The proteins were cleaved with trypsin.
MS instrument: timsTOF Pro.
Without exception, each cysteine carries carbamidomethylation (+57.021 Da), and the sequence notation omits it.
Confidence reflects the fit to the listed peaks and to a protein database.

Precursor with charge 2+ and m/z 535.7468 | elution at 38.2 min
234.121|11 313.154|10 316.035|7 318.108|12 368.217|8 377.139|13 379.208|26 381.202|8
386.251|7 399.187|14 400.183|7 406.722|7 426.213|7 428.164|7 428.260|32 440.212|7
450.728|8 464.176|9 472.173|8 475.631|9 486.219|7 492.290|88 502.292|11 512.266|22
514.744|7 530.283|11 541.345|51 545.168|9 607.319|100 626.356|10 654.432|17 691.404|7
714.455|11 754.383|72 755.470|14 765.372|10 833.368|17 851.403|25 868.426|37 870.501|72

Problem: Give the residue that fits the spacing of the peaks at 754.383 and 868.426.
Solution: Difference 114.043, in line with asparagine (N) (residue mass 114.043).

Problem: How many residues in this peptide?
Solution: 9 amino acid residues.

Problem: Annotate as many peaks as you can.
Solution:
y3 379.21
y4 492.29
y5 607.32
y6 754.38
y7 868.43
b4 464.18
y7-NH3 851.40

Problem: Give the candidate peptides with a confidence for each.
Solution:
1. SDNFDLFGR (near certain, 99%)